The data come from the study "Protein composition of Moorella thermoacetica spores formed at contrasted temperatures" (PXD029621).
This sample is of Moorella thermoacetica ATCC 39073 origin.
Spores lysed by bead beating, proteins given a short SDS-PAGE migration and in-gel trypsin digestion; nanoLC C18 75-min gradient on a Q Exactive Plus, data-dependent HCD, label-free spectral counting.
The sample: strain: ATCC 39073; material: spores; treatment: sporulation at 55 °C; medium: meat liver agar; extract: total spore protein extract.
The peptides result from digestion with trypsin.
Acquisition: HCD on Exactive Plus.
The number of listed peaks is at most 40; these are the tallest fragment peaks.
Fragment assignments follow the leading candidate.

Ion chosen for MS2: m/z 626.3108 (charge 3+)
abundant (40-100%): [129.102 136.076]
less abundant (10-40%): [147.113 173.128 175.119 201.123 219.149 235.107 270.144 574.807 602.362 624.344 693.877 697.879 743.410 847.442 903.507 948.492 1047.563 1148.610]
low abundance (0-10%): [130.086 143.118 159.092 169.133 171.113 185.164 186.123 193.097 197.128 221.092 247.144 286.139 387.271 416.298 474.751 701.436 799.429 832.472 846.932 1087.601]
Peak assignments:
  175.119 y1
  387.271 y3
  847.442 y7
  948.492 y8
  474.751 y8++
  1047.563 y9
  1148.610 y10
  574.807 y10++
  624.344 y11++
  697.879 y12++
  221.092 b2
  193.097 a2
  173.128 internal VT-CO
  201.123 internal VT
  219.149 internal FV-CO
  247.144 internal FV
  136.076 imm Y
Top hit: YGDFFVTVTGC[+57.0215]KDVIR
Match confidence: firm, 99%
Modified residues: carbamidomethylation on C11 | Formula: C85H129N21O25S | Calculated mass: 1875.9189 Da | Precursor mass error: -4.4 ppm | Share of listed intensity explained: 56% | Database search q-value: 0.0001 | Measured neutral mass: 1875.911 Da | Residues whose order the peaks leave open: Y1-G2, D3-F4, G10-D13, V14-I15